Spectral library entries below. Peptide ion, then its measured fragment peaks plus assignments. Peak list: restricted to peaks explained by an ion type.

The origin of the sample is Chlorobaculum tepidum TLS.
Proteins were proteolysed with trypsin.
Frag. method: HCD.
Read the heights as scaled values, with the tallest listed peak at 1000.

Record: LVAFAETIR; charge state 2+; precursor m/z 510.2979
pic 185.165 / 518 a2
pic 187.144 / 16 TI-CO internal
pic 191.118 / 60 AF-CO internal
pic 197.129 / 19 TI-H2O internal
pic 213.160 / 236 b2
pic 215.139 / 15 TI internal
pic 219.113 / 34 AF internal
pic 271.176 / 15 y2-NH3
pic 284.197 / 47 b3
pic 288.203 / 12 y2
pic 290.151 / 13 AFA internal
pic 368.703 / 12 y6 2+
pic 372.224 / 17 y3-NH3
pic 389.251 / 42 y3
pic 518.294 / 74 y4
pic 589.331 / 221 y5
pic 736.398 / 254 y6
pic 789.424 / 19 y7-H2O
pic 790.414 / 12 y7-NH3
pic 807.435 / 1000 y7
pic 906.503 / 85 y8
Probability correct: 0.99

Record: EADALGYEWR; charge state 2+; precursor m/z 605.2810
pic 298.103 / 290 b3-H2O
pic 653.302 / 222 y4
pic 710.327 / 1000 y5
pic 720.329 / 187 b7
pic 823.410 / 300 y6
pic 894.446 / 178 y7
pic 1009.471 / 244 y8
Probability correct: 0.99

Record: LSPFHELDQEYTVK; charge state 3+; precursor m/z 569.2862
pic 201.123 / 811 b2
pic 246.181 / 300 y2
pic 267.109 / 275 HE internal
pic 285.135 / 228 FH internal
pic 347.229 / 347 y3
pic 382.188 / 371 PFH internal
pic 495.221 / 137 HELD internal
pic 502.580 / 122 y12 3+
pic 510.293 / 397 y4
pic 511.230 / 372 PFHE internal
pic 624.314 / 151 PFHEL internal
pic 631.307 / 1000 y10 2+
pic 639.336 / 285 y5
pic 704.841 / 318 y11 2+
pic 739.343 / 312 PFHELD internal
pic 750.368 / 220 y6-NH3
pic 753.367 / 731 y12 2+
pic 767.394 / 308 y6
pic 796.883 / 386 y13 2+
pic 882.420 / 487 y7
pic 995.505 / 605 y8
pic 1106.536 / 123 y9-H2O
pic 1124.548 / 755 y9
pic 1261.602 / 390 y10
Probability correct: 0.99